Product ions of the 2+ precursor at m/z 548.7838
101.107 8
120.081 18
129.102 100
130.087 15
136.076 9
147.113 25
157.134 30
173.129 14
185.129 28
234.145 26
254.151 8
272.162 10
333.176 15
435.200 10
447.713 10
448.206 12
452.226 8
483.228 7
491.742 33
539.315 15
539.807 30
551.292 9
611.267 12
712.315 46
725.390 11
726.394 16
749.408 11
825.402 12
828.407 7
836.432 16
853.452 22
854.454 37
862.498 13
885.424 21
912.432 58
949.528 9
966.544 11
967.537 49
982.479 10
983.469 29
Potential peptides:
1) LASITYDGEK [high]
PTMs: none; Monoisotopic mass: 1095.5448 Da; Mass error: +7.5 ppm; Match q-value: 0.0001; Protein match: DNA polymerase III subunit gamma/tau (dnaX, F0RIP5); Location: 346-355; Taxon: Cellulophaga lytica; Neutral mass: 1095.553 Da; Order taken from the database: G8-E9
Fragment matches: [(129.10, "y(1)-H2O"), (912.43, "y(8)"), (712.32, "y(6)"), (157.13, "a(2)"), (983.47, "y(9)"), (185.13, "b(2)"), (147.11, "y(1)"), (130.09, "y(1)-NH3"), (333.18, "y(3)"), (448.21, "y(4)"), (825.40, "y(7)"), (611.27, "y(5)"), (447.71, "y(8)-H2O^2+"), (272.16, "b(3)"), (136.08, "imm. Y"), (254.15, "b(3)-H2O"), (101.11, "imm. K"), (483.23, "y(9)-H2O^2+")]

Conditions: The study's record names Cellulophaga lytica and Pseudosulfitobacter pseudonitzschiae. Peptides were produced with trypsin as the protease. Data were collected with HCD fragmentation on Orbitrap Exploris 480.